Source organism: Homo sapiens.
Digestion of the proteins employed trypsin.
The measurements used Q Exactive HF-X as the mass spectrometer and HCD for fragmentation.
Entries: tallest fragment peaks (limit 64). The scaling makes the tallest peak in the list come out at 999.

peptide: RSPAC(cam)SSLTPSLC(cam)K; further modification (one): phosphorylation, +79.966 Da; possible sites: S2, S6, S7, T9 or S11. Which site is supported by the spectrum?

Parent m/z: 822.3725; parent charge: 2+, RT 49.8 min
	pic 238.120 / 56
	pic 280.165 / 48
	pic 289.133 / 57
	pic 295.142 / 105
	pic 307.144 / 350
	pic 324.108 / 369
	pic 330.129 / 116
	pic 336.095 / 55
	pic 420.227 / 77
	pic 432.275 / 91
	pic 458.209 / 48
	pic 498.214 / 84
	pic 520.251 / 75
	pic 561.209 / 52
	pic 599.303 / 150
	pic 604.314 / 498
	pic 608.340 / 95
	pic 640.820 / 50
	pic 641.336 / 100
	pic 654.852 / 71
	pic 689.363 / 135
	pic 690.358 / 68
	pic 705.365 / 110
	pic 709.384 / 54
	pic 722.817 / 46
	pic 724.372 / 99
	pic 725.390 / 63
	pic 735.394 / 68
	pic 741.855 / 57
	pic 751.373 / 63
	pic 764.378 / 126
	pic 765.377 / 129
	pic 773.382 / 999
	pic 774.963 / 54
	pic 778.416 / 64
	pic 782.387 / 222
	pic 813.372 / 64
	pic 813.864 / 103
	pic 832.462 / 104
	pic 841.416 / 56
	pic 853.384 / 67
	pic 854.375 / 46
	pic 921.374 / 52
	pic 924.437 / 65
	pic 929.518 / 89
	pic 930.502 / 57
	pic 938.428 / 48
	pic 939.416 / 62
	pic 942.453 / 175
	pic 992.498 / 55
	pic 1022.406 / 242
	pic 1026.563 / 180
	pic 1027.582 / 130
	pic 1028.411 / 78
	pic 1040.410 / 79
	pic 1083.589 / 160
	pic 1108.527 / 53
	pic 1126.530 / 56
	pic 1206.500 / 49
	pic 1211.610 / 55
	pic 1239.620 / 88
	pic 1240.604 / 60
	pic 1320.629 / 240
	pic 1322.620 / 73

The location is S2: RS(ph)PAC(cam)SSLTPSLC(cam)K. Supporting ion data: b2 at 324.108, y9 at 992.498 and y12 at 1320.629. Fit: S2, not S6. On the basis of b2 at 324.108, y9 at 992.498 and y12 at 1320.629, the site that fits is S2, not S7. The observation of b2 at 324.108, y6 at 705.365 and y12 at 1320.629 is consistent with S2 and inconsistent with T9.

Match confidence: 98%
Fragment ions: 307.14 (y2) | 420.23 (y3) | 604.31 (y5) | 705.37 (y6) | 992.50 (y9) | 1320.63 (y12) | 324.11 (b2) | 1040.41 (b9) | 289.13 (y2-H2O) | 921.37 (b8-H2O) | 942.45 (b9-H3PO4) | 1022.41 (b9-H2O) | 520.25 (b10-H3PO4++) | 1126.53 (b11-H3PO4) | 1206.50 (b11-H2O) | 1239.62 (b12-H3PO4) | 773.38 (precursor-H3PO4++) | 813.37 (precursor-H2O++) | 813.86 (precursor-NH3++) | 336.10 (int. S(ph)PA) | 458.21 (int. PSLC(cam))